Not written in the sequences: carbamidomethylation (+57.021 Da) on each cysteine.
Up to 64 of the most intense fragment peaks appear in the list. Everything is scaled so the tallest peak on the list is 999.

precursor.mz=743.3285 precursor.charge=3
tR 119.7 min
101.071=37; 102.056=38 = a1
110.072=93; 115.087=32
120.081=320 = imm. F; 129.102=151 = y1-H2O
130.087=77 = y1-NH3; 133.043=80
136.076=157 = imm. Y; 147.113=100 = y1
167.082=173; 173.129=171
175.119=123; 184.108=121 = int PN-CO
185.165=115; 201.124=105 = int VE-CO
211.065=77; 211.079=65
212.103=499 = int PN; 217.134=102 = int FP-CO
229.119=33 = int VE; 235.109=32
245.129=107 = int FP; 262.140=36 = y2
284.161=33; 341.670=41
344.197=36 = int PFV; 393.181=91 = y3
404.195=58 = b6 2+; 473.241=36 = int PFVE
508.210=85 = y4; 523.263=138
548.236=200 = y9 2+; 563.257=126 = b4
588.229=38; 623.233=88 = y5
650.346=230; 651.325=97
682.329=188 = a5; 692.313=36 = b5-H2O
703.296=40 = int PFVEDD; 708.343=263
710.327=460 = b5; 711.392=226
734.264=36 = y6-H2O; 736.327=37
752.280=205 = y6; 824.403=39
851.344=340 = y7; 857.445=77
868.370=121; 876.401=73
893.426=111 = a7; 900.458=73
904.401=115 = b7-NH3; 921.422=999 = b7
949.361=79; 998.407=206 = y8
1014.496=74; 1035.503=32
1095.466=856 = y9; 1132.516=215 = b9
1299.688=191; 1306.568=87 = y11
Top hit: ERYNFPNPNPFVEDDMDK as its M+1 isotope [90%]
Molecular formula: C98H139N25O33S | Theoretical neutral mass: 2225.9688 Da | Explained intensity: 69% | Backbone bonds with an ion: 13 of 17 | Taxon: Homo sapiens | Measured neutral mass: 2226.964 Da (M+1 peak) | Order not fixed by the main ion series: E1-N4, P8-N9

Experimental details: Organism: Homo sapiens. Proteins were proteolysed with trypsin. The data were collected using HCD fragmentation.